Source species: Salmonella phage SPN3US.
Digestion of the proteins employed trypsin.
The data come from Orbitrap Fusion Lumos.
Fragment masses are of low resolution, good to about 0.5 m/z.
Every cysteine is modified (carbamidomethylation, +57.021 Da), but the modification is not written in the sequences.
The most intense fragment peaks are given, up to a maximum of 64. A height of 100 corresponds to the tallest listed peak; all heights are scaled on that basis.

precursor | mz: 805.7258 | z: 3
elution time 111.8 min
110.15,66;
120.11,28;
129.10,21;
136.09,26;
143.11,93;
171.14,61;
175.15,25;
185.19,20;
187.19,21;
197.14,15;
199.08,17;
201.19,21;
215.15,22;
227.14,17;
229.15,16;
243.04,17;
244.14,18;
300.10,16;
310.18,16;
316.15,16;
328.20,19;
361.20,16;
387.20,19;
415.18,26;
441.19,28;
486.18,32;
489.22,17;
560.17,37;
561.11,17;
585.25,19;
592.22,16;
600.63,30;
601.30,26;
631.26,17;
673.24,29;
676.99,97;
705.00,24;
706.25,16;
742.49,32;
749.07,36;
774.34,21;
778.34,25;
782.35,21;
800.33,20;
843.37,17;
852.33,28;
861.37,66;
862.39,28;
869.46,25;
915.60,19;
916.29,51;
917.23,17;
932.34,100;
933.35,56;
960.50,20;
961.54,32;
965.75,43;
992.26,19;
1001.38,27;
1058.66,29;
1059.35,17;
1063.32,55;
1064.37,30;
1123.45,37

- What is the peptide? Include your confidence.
  AVEDAVKEMLEHMASTLAQGER
Confidence: 0.99

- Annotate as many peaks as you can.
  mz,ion
932.34,y9+
676.99,b12++
143.11,a2+
110.15,imm. H
861.37,y8+
171.14,b2+
933.35,y9+ M+1
1063.32,y10+
916.29,y16++
965.75,y17++
560.17,y5+
1123.45,y20++
749.07,y20+++
486.18,b5+
742.49,b13++
1064.37,y10+ M+1
600.63,y11++
1058.66,y19++
673.24,y6+
852.33,y15++
862.39,y8+ M+1
1001.38,y18++
415.18,b4+
778.34,y14-H2O++ or b14++
175.15,y1+
774.34,y7+
585.25,b6+
489.22,y4+
561.11,y5+ M+1
300.10,b3+
361.20,y3+